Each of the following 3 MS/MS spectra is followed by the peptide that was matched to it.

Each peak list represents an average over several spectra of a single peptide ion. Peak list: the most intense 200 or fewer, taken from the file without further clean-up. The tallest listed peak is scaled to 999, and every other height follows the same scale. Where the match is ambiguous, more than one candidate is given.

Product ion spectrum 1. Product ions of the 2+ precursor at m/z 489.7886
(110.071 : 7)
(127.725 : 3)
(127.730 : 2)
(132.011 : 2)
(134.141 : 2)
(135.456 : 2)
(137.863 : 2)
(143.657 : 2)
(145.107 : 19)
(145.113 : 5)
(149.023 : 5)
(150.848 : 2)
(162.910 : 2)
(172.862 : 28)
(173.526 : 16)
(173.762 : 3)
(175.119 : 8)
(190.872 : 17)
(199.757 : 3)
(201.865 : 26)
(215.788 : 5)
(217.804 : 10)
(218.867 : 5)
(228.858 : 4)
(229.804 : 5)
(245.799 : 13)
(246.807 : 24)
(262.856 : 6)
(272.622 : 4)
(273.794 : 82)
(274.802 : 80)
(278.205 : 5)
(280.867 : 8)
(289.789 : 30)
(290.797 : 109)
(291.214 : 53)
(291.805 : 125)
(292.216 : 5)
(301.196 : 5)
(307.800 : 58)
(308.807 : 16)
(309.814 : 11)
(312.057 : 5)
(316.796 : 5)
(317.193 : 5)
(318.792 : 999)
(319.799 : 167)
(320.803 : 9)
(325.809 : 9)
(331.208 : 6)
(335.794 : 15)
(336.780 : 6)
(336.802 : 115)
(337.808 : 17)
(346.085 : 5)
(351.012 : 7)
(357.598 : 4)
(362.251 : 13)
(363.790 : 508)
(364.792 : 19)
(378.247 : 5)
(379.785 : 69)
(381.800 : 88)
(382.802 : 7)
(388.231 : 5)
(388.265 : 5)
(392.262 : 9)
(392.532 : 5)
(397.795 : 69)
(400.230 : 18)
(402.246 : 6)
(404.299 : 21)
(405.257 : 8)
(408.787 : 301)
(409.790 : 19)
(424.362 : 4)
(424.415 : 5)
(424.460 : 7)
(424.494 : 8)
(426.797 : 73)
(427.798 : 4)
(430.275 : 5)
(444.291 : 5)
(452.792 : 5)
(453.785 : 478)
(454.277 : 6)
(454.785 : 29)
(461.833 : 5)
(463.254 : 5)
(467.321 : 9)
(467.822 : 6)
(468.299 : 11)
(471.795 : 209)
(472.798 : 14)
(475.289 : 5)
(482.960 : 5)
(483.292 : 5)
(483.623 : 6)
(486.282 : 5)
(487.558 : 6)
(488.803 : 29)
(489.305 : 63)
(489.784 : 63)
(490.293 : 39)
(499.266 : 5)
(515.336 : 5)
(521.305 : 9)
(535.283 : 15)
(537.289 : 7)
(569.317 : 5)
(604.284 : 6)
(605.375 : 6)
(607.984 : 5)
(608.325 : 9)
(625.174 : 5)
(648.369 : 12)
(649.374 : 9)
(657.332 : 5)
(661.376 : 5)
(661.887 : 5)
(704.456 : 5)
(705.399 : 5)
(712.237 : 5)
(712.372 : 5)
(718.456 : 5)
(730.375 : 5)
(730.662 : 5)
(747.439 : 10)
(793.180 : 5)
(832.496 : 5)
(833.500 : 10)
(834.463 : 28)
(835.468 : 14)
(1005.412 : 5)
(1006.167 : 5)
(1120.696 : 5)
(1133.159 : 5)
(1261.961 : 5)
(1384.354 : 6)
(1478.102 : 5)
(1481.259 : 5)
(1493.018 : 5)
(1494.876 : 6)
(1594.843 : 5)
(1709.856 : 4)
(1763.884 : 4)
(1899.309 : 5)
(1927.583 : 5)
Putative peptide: (itraq4)-SVLSSSVR
P(correct): 90%
Close rivals: none
Ion assignments:
145.107  cleaved tag
175.119  y1
331.208  b2
444.291  b3
489.784  prec 2+
490.293  prec 2+ iso1
535.283  y5
648.369  y6
649.374  y6 iso1
705.399  b6
747.439  y7

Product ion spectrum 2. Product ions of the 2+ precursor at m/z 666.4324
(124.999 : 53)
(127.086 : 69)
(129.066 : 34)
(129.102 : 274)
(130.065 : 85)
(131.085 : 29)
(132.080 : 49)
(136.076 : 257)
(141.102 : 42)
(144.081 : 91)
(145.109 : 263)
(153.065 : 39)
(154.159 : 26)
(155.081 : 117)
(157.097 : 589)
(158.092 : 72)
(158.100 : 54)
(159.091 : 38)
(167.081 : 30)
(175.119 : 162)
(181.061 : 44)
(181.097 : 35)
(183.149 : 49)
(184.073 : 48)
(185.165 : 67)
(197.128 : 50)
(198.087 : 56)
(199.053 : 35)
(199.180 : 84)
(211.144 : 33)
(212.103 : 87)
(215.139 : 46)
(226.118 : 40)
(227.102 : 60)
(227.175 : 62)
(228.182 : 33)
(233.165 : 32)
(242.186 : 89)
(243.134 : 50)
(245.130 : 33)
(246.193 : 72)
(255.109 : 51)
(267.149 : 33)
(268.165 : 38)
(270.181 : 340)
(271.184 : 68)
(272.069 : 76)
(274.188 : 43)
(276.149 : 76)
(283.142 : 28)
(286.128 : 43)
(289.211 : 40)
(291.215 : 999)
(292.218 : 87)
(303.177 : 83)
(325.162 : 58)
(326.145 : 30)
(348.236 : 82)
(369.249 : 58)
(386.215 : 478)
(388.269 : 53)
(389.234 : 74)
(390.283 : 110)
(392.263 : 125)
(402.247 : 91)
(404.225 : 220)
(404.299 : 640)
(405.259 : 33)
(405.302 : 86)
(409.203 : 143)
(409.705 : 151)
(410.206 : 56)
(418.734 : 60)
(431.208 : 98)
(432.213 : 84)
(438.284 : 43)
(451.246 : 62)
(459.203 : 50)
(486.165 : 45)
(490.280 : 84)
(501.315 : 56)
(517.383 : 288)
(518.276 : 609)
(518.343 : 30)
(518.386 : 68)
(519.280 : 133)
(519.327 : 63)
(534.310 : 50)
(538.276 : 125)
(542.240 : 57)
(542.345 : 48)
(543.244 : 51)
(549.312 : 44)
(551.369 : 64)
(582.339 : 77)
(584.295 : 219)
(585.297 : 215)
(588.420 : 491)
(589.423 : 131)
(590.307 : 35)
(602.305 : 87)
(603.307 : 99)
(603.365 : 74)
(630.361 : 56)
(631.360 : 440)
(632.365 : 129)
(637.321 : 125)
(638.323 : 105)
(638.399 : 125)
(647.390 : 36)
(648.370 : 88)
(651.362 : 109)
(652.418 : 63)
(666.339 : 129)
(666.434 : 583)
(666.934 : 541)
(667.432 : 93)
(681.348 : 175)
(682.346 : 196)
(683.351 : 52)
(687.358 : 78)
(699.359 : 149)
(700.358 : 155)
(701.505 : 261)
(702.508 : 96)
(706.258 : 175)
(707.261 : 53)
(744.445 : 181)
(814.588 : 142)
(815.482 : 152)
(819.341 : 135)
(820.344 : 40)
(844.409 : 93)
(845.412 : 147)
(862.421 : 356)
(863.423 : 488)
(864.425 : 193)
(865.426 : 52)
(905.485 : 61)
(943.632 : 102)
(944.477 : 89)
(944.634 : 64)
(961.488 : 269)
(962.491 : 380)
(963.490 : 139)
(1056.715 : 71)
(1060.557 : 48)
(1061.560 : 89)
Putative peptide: (itraq4)-MIELLALLK(itraq4)
P(correct): 99%
Close rivals: none
Ion assignments:
145.109  cleaved tag
274.188  y1-NH3
276.149  b1
291.215  y1
292.218  y1 iso1
389.234  b2
404.299  y2
405.302  y2 iso1
490.280  a3
517.383  y3
518.276  b3
518.386  y3 iso1
519.280  b3 iso1
588.420  y4
589.423  y4 iso1
603.365  a4
631.360  b4
632.365  b4 iso1
666.434  prec 2+
666.934  prec 2+ iso1
667.432  prec 2+ iso2
701.505  y5
702.508  y5 iso1
744.445  b5
814.588  y6
815.482  b6
943.632  y7
944.634  y7 iso1
1056.715  y8

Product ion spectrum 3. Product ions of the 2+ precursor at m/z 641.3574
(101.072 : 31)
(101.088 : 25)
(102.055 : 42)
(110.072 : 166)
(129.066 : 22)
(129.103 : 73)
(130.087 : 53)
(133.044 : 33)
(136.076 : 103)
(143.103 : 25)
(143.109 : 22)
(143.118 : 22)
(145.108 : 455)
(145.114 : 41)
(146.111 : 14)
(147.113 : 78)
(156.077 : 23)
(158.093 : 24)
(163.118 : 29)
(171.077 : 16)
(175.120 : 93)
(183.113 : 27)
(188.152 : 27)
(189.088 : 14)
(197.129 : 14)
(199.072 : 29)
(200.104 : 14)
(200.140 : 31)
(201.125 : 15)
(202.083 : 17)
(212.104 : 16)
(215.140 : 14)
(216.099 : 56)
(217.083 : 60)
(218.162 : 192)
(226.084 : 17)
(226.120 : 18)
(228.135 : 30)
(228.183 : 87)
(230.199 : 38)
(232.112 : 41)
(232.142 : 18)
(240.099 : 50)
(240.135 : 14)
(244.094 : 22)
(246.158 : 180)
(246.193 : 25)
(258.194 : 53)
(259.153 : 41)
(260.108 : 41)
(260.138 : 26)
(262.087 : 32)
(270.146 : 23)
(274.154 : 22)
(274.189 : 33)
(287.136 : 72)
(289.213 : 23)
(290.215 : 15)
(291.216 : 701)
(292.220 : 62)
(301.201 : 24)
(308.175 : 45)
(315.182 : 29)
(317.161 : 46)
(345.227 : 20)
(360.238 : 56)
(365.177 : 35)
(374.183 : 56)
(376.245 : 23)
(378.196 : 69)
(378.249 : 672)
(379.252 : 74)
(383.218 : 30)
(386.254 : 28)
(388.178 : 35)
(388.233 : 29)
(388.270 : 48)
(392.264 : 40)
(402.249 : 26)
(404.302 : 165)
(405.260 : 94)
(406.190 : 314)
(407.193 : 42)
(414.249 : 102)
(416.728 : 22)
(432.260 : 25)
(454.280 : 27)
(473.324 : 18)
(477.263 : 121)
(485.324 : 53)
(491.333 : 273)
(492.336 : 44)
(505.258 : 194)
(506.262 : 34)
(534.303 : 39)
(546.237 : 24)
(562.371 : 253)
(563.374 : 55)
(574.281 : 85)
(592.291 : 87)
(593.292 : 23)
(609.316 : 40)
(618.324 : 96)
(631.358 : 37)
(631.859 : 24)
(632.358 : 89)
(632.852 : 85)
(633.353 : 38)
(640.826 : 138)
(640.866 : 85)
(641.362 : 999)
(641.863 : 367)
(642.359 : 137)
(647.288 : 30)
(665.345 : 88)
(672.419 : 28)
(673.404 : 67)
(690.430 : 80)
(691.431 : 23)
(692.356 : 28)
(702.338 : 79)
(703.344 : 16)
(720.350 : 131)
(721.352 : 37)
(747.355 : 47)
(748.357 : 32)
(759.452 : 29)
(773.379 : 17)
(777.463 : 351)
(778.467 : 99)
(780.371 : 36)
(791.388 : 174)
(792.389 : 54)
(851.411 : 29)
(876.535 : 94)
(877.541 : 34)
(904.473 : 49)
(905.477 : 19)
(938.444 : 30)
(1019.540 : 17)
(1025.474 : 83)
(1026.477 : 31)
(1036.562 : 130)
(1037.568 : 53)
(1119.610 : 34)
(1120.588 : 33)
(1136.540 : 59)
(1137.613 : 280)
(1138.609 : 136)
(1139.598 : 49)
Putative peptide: (itraq4)-TC(cam)VSQALSK(itraq4)
P(correct): 99%
Close rivals: none
Ion assignments:
101.072  imm Q
133.044  imm C(cam)
145.108  cleaved tag
146.111  cleaved tag iso1
183.113  internal LS-H2O
200.104  internal QA
201.125  internal LS
216.099  internal SQ
218.162  a1
232.112  internal C(cam)V-CO
246.158  b1
260.108  internal C(cam)V
274.189  y1-NH3
287.136  internal SQA
291.216  y1
292.220  y1 iso1
360.238  y2-H2O
378.196  a2
378.249  y2
379.252  y2 iso1
388.178  b2-H2O
406.190  b2
407.193  b2 iso1
473.324  y3-H2O
477.263  a3
491.333  y3
492.336  y3 iso1
505.258  b3
506.262  b3 iso1
562.371  y4
563.374  y4 iso1
574.281  b4-H2O
592.291  b4
593.292  b4 iso1
632.358  prec-H2O 2+
632.852  prec-H2O 2+ iso1
633.353  prec-H2O 2+ iso2
641.362  prec 2+
641.863  prec 2+ iso1
642.359  prec 2+ iso2
672.419  y5-H2O
673.404  y5-NH3
690.430  y5
691.431  y5 iso1
692.356  a5
702.338  b5-H2O
703.344  b5-H2O iso1
720.350  b5
721.352  b5 iso1
759.452  y6-H2O
773.379  b6-H2O
777.463  y6
778.467  y6 iso1
791.388  b6
792.389  b6 iso1
876.535  y7
877.541  y7 iso1
904.473  b7
905.477  b7 iso1
1019.540  y8-NH3
1036.562  y8
1037.568  y8 iso1

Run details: Origin (species): Plasmodium falciparum. Fragmentation: HCD.